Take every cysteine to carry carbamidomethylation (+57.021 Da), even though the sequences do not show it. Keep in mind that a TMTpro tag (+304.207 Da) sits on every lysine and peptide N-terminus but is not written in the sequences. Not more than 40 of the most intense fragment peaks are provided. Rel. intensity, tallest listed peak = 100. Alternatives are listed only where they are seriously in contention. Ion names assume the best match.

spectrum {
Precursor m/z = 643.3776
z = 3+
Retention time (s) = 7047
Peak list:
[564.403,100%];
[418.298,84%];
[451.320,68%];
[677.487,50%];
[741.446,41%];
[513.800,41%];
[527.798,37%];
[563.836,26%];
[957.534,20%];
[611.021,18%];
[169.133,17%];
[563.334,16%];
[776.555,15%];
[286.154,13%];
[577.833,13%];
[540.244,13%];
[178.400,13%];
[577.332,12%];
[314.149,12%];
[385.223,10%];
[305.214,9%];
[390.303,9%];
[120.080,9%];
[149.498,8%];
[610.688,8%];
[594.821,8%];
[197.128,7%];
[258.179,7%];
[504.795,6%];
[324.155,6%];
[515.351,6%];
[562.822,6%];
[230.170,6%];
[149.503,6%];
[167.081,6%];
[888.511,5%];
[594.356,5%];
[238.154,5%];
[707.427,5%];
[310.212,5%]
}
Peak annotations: Imm-F 120.08, internal-PV-CO 169.13, internal-PV 197.13, whole tag 305.21, internal-PVI 310.21, internal-PPE 324.16, a1 390.30, b1 418.30, y1 451.32, b2 515.35, y2 564.40, y3 677.49, b4 741.45, y4 776.56, b5 888.51, b6-H3PO4 957.53
Ranked matches: {"LPPEFS(ph)PVIIK": 0.99}
PTMs: phosphorylation on S6
Formula: C77[13C]14H149N14[15N]4O24P
Calculated mass: 1927.1081 Da
Precursor mass error: +1.5 ppm
Explained intensity: 60%
Bonds covered: 8 of 10
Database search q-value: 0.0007
Protein: Constitutive coactivator of PPAR-gamma-like protein 1 (FAM120A, Q9NZB2)
Protein's organism: Homo sapiens
Order not shown by the fragments: P3-E4, S6-P7

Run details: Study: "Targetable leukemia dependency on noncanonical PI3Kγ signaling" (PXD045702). The specimen is from Homo sapiens. Sample details: extract: phosphopeptide enrichment (Fe-NTA). The proteins had been digested by trypsin. Tandem mass spectra were obtained on Orbitrap Fusion Lumos by means of HCD fragmentation.